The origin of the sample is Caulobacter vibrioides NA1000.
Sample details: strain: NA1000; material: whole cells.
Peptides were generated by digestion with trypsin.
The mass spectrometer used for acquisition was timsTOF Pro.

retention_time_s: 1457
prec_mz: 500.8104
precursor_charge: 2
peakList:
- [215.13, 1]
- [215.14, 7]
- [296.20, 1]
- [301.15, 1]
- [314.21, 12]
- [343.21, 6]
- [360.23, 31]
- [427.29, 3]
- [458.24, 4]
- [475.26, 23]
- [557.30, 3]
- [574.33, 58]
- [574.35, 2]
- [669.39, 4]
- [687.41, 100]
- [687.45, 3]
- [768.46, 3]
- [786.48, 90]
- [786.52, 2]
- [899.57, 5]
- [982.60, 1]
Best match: TLVLVDGKR (prob. 99%)
Modifications: none | Error: -1.4 ppm | Intensity explained: 95% | Bond coverage: 6 of 8 | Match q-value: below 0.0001 | Protein: TonB-dependent receptor (CCNA_02910, A0A0H3CBS1) | Organism: Caulobacter vibrioides | Precursor neutral mass: 999.606 Da
Ion assignments: y(6)+ at 687.41; y(7)+ at 786.48; y(5)+ at 574.33; y(3)+ at 360.23; y(4)+ at 475.26; b(3)+ at 314.21; b(2)+ at 215.14; y(3)-NH3+ at 343.21; y(8)+ at 899.57; y(4)-NH3+ at 458.24; y(5)-NH3+ at 557.30; b(4)+ at 427.29; b(3)-H2O+ at 296.20; internal DGK at 301.15